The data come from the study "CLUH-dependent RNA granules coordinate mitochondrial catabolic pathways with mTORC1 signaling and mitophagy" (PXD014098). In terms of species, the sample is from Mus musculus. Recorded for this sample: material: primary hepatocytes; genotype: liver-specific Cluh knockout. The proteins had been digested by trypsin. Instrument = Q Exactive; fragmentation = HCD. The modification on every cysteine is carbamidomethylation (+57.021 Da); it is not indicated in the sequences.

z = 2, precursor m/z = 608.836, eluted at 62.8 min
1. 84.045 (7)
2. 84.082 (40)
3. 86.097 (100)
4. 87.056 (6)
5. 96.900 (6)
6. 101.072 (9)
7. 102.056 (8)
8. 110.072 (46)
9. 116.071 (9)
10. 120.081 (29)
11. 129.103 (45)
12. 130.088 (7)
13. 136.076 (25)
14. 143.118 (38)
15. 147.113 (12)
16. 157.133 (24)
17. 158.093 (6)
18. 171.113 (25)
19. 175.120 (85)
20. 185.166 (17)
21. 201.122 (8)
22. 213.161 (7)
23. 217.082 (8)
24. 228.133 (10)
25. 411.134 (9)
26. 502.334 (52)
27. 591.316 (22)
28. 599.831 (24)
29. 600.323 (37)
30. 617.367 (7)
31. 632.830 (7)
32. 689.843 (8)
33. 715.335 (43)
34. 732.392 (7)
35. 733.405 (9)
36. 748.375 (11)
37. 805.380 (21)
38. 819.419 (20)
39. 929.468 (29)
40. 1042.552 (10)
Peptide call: GLGTRDN[+0.9840]TLIR
Probability correct: 99%
Modifications: deamidation on N7; Chemical formula: C50H89N17O18; Intensity explained: 54%; Bonds covered: 7 of 10; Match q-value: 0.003; Order taken from the database: G1-L2, T4-R5, T8-L9
Labelled peaks: 175.120 (y1), 502.334 (y4), 617.367 (y5), 732.392 (y6), 171.113 (b2), 228.133 (b3), 715.335 (b7), 929.468 (b9), 1042.552 (b10), 158.093 (y1-NH3), 143.118 (a2), 599.831 (prec-H2O++), 600.323 (prec-NH3++), 217.082 (internal N[+0.9840]T), 86.097 (L/I immonium)